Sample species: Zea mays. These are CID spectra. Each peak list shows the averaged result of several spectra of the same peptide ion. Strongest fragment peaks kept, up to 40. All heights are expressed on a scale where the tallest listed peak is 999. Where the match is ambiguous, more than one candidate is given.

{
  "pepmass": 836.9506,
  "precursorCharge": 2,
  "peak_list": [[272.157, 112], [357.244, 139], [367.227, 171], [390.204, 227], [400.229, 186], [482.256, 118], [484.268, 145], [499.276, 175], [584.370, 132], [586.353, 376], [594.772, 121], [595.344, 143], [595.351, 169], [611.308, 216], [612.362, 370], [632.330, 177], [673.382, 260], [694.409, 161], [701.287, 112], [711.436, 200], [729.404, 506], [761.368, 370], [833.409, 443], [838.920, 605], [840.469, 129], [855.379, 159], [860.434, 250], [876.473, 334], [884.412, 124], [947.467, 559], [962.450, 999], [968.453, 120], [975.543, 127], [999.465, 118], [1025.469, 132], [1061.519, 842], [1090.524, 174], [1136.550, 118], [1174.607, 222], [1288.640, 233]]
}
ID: ALSINLVEC[Carbamidomethyl]SPTLQK
Posterior probability: 99%
Alternatives: none in contention
Modified residues: carbamidomethylation on C9
Bonds covered: 8 of 14
Order taken from the database: A1-S3, P11-K15
Interpreted peaks: 962.450 is y8 | 1061.519 is y9 | 833.409 is y7 | 586.353 is y5 | 612.362 is b6 | 673.382 is y6 | 1288.640 is y11 | 1174.607 is y10 | 711.436 is b7 | 499.276 is b5 | 367.227 is b4-H2O | 694.409 is b7-NH3 | 595.344 is b6-NH3 | 584.370 is a6 | 840.469 is b8 | 482.256 is b5-NH3 | 272.157 is b3